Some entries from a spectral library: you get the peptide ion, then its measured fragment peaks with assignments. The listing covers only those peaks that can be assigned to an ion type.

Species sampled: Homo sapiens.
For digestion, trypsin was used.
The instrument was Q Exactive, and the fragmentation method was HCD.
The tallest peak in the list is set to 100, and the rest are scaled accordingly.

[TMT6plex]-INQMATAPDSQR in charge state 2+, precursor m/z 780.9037
pk 158.092 4.6 y1-NH3
pk 175.119 31.5 y1
pk 213.087 4.8 int. PD
pk 230.170 100.0 cleaved tag
pk 243.108 4.9 int. NQ
pk 286.151 3.5 y2-NH3
pk 303.178 4.0 y2
pk 315.259 39.4 a1
pk 343.253 26.9 b1
pk 390.209 74.5 y3
pk 457.296 19.6 b2
pk 557.361 7.8 a3
pk 585.261 25.3 y5-NH3
pk 585.355 23.9 b3
pk 602.288 8.8 y5
pk 656.298 5.5 y6-NH3
pk 716.395 29.7 b4
pk 772.386 5.9 precursor-NH3²⁺
pk 787.430 20.5 b5
pk 845.412 7.4 y8
pk 871.447 4.9 b6-NH3
pk 888.477 25.4 b6
pk 941.510 4.4 b7-H2O
pk 959.516 22.6 b7
pk 976.449 8.0 y9
pk 1171.593 17.9 b9
pk 1201.521 5.3 y11-NH3
pk 1218.554 36.3 y11
How sure: 99%

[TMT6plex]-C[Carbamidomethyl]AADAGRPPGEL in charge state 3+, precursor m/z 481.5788
pk 132.102 23.5 y1
pk 230.170 100.0 cleaved tag
pk 243.134 9.6 y2-H2O
pk 284.124 10.8 int. PGE
pk 285.167 12.0 int. AGR
pk 362.205 16.2 a1
pk 381.177 9.1 int. PPGE
pk 390.200 57.8 b1
pk 433.242 21.8 a2
pk 461.238 51.6 b2
pk 466.234 11.1 b7²⁺
pk 512.271 21.4 y5
pk 532.273 23.2 b3
pk 647.302 66.2 b4
pk 725.395 22.3 y7
pk 796.428 12.7 y8
pk 911.454 4.4 y9
pk 914.437 4.8 b7-NH3
How sure: 99%

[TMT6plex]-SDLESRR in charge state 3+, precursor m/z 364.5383
pk 157.109 1.2 y1-H2O
pk 158.092 5.7 y1-NH3
pk 175.119 39.0 y1
pk 200.624 2.5 y3-H2O²⁺
pk 201.115 3.2 y3-NH3²⁺
pk 209.630 56.3 y3²⁺
pk 215.139 3.6 int. LE-CO
pk 230.170 13.3 cleaved tag
pk 243.134 1.8 int. LE
pk 244.140 4.4 int. SR
pk 274.151 4.3 y4²⁺
pk 289.207 4.3 a1
pk 314.193 4.5 y2-NH3
pk 317.202 11.3 b1
pk 321.687 2.7 y5-H2O²⁺
pk 330.693 39.4 y5²⁺
pk 358.536 3.3 precursor-H2O³⁺
pk 373.183 2.0 int. ESR
pk 379.693 1.1 y6-NH3²⁺
pk 388.206 2.9 y6²⁺
pk 401.225 20.8 y3-NH3
pk 414.219 3.0 b2-H2O
pk 418.253 4.4 y3
pk 432.229 100.0 b2
pk 486.268 1.1 int. LESR
pk 517.319 4.2 a3
pk 529.285 1.1 y4-H2O
pk 530.268 17.1 y4-NH3
pk 545.313 16.7 b3
pk 547.295 1.7 y4
pk 643.353 4.2 y5-NH3
pk 646.361 6.1 a4
pk 674.356 13.0 b4
pk 758.382 3.4 y6-NH3
How sure: 99%